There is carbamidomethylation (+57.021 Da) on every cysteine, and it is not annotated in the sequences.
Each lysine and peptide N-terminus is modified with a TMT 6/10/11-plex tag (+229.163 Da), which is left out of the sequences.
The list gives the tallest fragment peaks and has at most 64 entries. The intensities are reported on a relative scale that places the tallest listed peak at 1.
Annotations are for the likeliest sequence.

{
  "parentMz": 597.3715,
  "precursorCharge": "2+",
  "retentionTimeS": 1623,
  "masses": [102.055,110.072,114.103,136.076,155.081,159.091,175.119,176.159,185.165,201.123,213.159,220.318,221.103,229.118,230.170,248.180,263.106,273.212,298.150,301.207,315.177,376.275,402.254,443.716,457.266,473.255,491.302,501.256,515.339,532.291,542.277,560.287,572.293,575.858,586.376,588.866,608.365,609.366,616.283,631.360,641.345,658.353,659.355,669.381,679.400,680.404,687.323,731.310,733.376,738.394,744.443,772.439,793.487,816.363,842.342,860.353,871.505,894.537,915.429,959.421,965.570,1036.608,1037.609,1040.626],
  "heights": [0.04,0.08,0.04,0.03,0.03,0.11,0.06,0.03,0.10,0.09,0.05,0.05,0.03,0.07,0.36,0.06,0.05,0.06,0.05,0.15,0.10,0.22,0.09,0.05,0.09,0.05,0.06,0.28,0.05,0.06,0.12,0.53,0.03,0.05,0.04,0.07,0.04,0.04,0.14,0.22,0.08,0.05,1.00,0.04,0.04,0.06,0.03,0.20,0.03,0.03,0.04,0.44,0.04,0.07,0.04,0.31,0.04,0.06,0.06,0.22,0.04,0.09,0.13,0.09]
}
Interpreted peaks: 230.170 [intact tag] | 273.212 [a1] | 301.207 [b1] | 376.275 [y1] | 402.254 [b2] | 515.339 [b3] | 586.376 [b4] | 608.365 [y3] | 679.400 [y4]
Likeliest peptide: ATIATMK (prob. 90%)
Precursor mass error: +2.4 ppm; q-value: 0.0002; Observed mass: 1192.728 Da

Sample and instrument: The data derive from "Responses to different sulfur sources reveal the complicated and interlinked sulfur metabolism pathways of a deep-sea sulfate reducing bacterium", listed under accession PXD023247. The sample originates from Oceanidesulfovibrio marinus. The sample: run type: fraction series; strain: CS1; material: cells. The digesting enzyme was trypsin. MS2 spectra: HCD, acquired on Q Exactive Plus.